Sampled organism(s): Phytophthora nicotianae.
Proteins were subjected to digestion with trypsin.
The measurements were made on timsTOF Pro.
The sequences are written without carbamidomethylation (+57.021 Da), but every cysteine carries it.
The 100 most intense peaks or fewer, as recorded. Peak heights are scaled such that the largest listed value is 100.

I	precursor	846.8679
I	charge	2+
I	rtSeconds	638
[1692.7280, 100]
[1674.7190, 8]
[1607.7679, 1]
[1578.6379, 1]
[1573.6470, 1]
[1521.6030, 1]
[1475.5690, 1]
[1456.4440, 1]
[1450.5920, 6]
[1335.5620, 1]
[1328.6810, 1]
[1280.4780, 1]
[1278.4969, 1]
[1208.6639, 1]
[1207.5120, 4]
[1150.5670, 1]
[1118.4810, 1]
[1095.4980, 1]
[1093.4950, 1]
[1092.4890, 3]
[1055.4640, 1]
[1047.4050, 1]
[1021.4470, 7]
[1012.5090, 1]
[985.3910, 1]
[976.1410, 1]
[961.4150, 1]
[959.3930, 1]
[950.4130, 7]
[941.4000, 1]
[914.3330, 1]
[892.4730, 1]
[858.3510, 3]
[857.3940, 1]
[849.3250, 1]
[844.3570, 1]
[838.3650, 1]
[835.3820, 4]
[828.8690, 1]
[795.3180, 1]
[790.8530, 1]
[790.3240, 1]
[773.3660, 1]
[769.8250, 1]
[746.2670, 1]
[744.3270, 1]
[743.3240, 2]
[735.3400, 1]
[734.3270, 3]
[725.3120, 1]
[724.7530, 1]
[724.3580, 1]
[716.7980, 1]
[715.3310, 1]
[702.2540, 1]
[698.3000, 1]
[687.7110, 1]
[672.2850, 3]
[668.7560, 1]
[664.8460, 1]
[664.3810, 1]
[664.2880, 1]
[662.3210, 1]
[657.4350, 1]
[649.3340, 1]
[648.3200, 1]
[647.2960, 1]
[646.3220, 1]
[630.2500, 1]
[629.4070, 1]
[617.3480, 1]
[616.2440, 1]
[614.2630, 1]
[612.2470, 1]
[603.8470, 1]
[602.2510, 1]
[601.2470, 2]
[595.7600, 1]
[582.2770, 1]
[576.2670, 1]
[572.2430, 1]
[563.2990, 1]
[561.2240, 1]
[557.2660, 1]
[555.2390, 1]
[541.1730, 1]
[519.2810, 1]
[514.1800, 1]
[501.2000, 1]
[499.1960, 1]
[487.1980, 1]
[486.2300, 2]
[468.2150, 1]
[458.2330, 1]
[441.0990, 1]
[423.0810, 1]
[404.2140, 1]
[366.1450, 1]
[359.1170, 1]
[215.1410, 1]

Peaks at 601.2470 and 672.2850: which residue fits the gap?
Peak-to-peak difference 71.0380; matches alanine (A), residue mass 71.0371.

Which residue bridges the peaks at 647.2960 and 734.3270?
The spacing comes out at 87.0310. That corresponds to serine (S), residue mass 87.0320.

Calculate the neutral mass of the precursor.
1691.721 Da, which is the difference m/z − 1.00728 multiplied by 2.

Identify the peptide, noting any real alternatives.
- LEDGADAADTSAGDDAAK (0.99)

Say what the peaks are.
a2: 215.1410
y4: 404.2140
b5-H2O: 468.2150
y6: 576.2670
b6: 601.2470
b6 iso1: 602.2510
y7: 647.2960
b7: 672.2850
a8: 715.3310
y16-H2O 2+: 716.7980
b8-H2O: 725.3120
y8: 734.3270
b8: 743.3240
b8 iso1: 744.3270
y17 2+: 790.3240
y9: 835.3820
b9: 858.3510
y10: 950.4130
b10: 959.3930
y11: 1021.4470
y12: 1092.4890
y12 iso1: 1093.4950
y13: 1207.5120
y15: 1335.5620
y16: 1450.5920
b16: 1475.5690
precursor: 1692.7280

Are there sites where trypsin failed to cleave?
There are none.

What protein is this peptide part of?
Ran-specific GTPase-activating protein 1 (AM587_10008222, A0A0W8DUU1), residues 177 to 194; it is shared, with other genes numbering 4.